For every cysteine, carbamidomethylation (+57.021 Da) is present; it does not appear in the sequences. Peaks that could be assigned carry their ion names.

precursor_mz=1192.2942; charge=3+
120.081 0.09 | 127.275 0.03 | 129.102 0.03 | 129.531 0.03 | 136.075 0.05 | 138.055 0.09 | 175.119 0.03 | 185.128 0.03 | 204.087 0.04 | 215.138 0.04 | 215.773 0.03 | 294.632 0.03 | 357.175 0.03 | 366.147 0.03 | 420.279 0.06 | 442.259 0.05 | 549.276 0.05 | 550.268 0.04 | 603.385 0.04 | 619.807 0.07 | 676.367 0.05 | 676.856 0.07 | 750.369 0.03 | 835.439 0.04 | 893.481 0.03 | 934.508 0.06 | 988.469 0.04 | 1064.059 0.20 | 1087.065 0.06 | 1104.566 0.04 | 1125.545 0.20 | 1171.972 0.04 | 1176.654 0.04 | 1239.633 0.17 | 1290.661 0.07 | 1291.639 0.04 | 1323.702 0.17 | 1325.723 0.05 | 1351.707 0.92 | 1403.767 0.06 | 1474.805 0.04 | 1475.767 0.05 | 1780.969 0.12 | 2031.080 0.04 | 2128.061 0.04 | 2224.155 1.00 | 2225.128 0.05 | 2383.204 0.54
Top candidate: unidentified

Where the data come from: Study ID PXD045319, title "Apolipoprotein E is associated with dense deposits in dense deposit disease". The specimen is from Homo sapiens. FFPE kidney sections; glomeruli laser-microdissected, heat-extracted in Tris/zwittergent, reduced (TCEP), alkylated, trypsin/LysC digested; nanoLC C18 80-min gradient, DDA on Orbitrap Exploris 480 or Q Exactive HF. Sample conditions: material: laser-microdissected glomeruli (FFPE kidney biopsy). The proteins underwent trypsin digestion.